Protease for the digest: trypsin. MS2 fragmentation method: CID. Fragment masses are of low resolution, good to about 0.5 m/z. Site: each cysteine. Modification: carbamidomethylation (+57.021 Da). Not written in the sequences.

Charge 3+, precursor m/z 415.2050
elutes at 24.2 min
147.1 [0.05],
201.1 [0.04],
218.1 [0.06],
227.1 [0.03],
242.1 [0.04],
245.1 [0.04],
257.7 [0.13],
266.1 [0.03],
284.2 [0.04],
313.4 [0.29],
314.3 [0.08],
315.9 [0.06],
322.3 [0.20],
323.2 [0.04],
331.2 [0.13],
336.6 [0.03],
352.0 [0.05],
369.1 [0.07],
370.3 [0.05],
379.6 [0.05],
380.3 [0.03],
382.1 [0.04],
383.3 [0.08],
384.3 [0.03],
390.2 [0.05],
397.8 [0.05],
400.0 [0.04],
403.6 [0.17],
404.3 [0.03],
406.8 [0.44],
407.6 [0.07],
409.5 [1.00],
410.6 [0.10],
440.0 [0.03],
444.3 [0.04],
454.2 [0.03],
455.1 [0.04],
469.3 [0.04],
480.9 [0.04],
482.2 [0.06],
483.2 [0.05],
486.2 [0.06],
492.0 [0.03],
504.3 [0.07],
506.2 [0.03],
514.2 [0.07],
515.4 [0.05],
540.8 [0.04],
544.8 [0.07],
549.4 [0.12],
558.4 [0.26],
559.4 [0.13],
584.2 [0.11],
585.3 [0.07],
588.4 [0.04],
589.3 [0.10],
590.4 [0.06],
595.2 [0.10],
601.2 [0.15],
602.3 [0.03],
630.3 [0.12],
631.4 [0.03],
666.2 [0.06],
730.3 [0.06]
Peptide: KDEIDEMVHK
Confidence in the match: almost certain
Molecular formula: C52H86N14O19S; Precursor mass error: +1.4 ppm; Measured neutral mass: 1242.593 Da
Peak assignments:
147.1 y1
257.7 y4^2
284.2 y2
313.4 y5-H2O^2
322.3 y5^2
383.3 y3
409.5 parent-H2O^3
486.2 b4
514.2 y4
549.4 b9^2 or y9-H2O^2
558.4 y9^2
584.2 b5-NH3
601.2 b5
602.3 b5 13C
730.3 b6